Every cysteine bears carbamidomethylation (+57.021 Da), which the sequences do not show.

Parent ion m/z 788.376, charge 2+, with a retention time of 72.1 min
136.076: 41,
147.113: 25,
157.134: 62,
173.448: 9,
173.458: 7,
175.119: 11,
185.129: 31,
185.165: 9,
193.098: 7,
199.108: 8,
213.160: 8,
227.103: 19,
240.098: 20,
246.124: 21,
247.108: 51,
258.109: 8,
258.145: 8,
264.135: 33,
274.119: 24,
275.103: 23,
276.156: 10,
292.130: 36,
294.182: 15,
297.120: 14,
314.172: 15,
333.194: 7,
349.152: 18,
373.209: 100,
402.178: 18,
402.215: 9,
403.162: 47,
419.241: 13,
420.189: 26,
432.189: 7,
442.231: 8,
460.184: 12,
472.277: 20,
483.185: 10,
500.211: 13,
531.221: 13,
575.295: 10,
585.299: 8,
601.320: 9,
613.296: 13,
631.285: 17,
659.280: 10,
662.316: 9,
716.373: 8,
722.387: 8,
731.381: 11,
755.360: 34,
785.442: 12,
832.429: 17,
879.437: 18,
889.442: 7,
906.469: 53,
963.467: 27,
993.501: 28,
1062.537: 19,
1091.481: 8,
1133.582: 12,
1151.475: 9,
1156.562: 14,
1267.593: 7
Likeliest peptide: QYQYSPSSNNIFK [high]
Protein match: Peptidase S8/S53 domain-containing protein (HMPREF0397_0100, D5RA65)
Taxon: Fusobacterium nucleatum
Measured neutral mass: 1574.737 Da
Order not fixed by the main ion series: Q1-Y2, P6-S7, S8-I11
Fragment assignments:
  147.113 y1+
  294.182 y2+
  722.387 y6+
  906.469 y8+
  993.501 y9+
  1156.562 y10+
  292.130 b2+
  420.189 b3+
  889.442 y8-NH3+
  1267.593 y11-NH3+
  274.119 b2-H2O+
  275.103 b2-NH3+
  402.178 b3-H2O+
  403.162 b3-NH3+
  1151.475 b10-H2O+
  264.135 a2+
  500.211 internal-PSSNN
  613.296 internal-PSSNNI
  136.076 Y immonium

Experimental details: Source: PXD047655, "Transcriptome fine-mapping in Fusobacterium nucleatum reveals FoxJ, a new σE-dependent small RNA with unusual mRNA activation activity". The sample material stems from Fusobacterium nucleatum subsp. nucleatum ATCC 23726. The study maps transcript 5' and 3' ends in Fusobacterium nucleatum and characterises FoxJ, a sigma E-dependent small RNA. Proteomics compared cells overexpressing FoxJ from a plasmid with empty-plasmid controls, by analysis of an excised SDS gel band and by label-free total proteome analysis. Recorded for this sample: strain: ATCC 23726; material: cells; genome: NZ_CP028109.1. Proteins were cut into peptides with trypsin. Spectra were acquired by HCD fragmentation; the instrument was Orbitrap Fusion.